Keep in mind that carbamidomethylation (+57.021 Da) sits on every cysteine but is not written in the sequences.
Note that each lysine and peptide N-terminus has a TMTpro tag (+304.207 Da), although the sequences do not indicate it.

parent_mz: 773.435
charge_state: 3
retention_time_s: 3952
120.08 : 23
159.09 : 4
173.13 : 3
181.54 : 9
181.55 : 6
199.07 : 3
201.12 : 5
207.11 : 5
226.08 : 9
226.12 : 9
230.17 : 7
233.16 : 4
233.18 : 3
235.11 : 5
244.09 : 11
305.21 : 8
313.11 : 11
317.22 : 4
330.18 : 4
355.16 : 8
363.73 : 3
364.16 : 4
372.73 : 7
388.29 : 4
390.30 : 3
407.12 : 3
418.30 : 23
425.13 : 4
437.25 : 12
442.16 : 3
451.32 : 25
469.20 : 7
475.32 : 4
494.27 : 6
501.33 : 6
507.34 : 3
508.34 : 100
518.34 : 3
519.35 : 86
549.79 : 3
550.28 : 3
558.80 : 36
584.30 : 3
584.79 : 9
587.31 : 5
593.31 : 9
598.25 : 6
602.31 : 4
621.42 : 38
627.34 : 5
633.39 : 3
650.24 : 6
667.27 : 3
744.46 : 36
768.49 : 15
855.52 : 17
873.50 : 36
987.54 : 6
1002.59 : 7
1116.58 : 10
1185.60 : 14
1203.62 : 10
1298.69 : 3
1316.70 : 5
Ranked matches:
  LTPQENESLFSFLGK (confident)
Modified residues: only the fixed ones
Theoretical neutral mass: 2317.2815 Da
Share of listed intensity explained: 73%
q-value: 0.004
Cleavage: one end was not made by the enzyme
Residues whose order the peaks leave open: P3-Q4
Assigned peaks: y2 508.34; b2 519.35; y3 621.42; b4 744.46; b5 873.50; y1 451.32; imm F 120.08; b1 418.30; y5 855.52; y4 768.49; b8-H2O 1185.60; int(EN) 244.09; b8 1203.62; b7 1116.58; int(PQ) 226.12; int(EN-H2O) 226.08; int(PQE) 355.16; whole tag 305.21; y6 1002.59; int(PQEN) 469.20; b2-H2O 501.33; b6 987.54; int(PQENE) 598.25; int(FS) 235.11; int(SL) 201.12; b9 1316.70; int(FS-CO) 207.11; int(SL-CO) 173.13; a1 390.30; b9-H2O 1298.69

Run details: The sample under study is from Mus musculus. Conditions of this sample: material: cerebellum; tmt mix: wild type and Fmr1 knockout. The protein sample was treated with trypsin for digestion. Fragmentation: HCD; instrument: Orbitrap Eclipse.